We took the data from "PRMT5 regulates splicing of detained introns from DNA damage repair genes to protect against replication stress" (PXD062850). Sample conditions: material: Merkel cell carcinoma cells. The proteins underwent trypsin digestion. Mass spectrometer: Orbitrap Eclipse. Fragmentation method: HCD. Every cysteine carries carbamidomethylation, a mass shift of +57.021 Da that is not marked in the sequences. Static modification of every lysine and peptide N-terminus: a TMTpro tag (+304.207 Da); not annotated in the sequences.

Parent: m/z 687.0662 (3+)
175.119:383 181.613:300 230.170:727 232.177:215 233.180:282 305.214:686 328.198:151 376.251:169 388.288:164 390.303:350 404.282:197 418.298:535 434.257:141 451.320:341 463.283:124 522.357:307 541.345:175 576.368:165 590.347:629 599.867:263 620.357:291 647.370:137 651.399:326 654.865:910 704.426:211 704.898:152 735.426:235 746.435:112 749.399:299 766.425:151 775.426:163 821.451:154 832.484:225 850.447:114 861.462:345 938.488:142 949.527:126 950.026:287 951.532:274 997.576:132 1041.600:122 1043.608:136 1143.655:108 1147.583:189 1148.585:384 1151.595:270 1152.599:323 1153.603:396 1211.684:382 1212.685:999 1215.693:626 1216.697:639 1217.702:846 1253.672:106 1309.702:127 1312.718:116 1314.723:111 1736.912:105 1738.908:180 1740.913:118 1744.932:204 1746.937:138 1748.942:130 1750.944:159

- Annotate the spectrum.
  y1 451.320; y2 522.357; y3 651.399; y4 766.425; y5 2+ 599.867; y8 2+ 735.426; y10 2+ 821.451; b1 418.298; b3 590.347; b4 647.370; b5 746.435; b6 861.462; b8 2+ 704.898; y4-NH3 749.399; a1 390.303; internal GVDK 704.426; cleaved tag 305.214

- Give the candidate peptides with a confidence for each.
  {"LGDGVDKDEAK": "very high, 99%"}